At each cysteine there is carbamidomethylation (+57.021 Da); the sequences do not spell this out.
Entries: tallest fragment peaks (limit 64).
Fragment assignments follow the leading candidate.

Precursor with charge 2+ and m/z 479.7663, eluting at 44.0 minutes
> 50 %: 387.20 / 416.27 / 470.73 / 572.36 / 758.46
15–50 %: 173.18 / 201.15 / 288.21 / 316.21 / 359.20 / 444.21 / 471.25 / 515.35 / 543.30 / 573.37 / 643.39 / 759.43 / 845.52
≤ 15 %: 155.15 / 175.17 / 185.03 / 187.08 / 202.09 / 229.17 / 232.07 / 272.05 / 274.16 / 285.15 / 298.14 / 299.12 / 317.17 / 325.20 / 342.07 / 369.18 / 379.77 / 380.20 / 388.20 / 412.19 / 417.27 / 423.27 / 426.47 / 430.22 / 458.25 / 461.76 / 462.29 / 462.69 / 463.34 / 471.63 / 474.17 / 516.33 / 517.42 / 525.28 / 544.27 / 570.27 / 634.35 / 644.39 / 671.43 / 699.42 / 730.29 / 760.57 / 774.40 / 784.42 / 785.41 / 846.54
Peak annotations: y1 +R at 175.17; y3 +QL at 416.27; y4 +V at 515.35; y5 +G at 572.36; y6 +A at 643.39; y7 +D at 758.46; y7^2+ at 379.77; y8 +S at 845.52; y8^2+ at 423.27; b2 +LS at 201.15; b3 +D at 316.21; b4 +A at 387.20; b5 +G at 444.21; b6 +V at 543.30; b7 +Q at 671.43; b8 +L at 784.42; b3-H2O at 298.14; b4-H2O at 369.18; b6-H2O at 525.28; a2 at 173.18; a4 at 359.20; y2 or a3 at 288.21; parent-H2O^2+ at 470.73; b4 isotope at 388.20; y3 isotope at 417.27; y4 isotope at 516.33; b6 isotope at 544.27; y5 isotope at 573.37; y6 isotope at 644.39; y7 isotope at 759.43; b8 isotope at 785.41; y8 isotope at 846.54
Suggested sequence: LSDAGVQLR
ID confidence: 0.99
Mods: none
Elemental formula: C40H71N13O14
Precursor error: -6.6 ppm
Bonds covered: 8 of 8
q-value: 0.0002
Protein match: Uncharacterized protein (AB1Y20_005542, A0AB34J629)
Measured neutral mass: 957.518 Da

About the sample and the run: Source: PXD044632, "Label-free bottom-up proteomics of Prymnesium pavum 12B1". Source species: Prymnesium parvum. Sample details: strain: 12B1; material: lyophilized cell pellet; extract: tryptic peptides (urea/SDS lysate). Enzyme used for proteolysis: trypsin. Fragmentation: CID; instrument: Orbitrap Fusion. Fragment m/z values are accurate only to about 0.5.